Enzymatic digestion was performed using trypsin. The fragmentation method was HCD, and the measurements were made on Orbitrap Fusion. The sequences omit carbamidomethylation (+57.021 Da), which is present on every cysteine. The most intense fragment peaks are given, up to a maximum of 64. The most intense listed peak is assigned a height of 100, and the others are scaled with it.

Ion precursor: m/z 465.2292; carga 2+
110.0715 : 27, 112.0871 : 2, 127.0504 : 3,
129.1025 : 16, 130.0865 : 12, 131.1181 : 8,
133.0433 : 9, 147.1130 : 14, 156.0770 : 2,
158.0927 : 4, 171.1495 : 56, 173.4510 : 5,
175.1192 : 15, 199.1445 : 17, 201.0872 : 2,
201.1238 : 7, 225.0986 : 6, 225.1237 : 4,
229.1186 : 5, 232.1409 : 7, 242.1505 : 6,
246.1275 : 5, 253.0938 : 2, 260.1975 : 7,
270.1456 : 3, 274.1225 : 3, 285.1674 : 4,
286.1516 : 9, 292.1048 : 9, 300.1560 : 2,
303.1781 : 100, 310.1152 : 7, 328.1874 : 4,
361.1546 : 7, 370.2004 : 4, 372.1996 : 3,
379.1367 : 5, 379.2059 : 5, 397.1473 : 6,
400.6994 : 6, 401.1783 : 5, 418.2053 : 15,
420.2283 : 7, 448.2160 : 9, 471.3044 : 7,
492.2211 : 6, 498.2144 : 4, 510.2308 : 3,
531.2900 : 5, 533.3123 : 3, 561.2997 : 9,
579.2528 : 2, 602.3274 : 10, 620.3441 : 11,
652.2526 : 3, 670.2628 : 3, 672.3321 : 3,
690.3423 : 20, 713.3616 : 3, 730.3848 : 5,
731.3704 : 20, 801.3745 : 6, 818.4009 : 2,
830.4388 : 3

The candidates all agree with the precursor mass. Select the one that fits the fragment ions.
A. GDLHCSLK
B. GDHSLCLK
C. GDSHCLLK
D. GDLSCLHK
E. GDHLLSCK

B; GDHSLCLK.

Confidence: 99%
Peak annotations:
  110.0715 H immonium
  129.1025 y1-H2O
  130.0865 y1-NH3
  133.0433 C(cam) immonium
  147.1130 y1
  260.1975 y2
  292.1048 b3-H2O
  310.1152 b3
  361.1546 internal SLC
  370.2004 y6-H2O++
  379.1367 b4-H2O
  379.2059 y6++
  397.1473 b4
  420.2283 y3
  492.2211 b5-H2O
  498.2144 internal HSLC
  510.2308 b5
  533.3123 y4
  620.3441 y5
  652.2526 b6-H2O
  670.2628 b6
Probable second peptide in the scan: VVENIAER (2+), giving y1 175.1192, b2 199.1445, b3 328.1874, y5 602.3274, y6 731.3704, y7 830.4388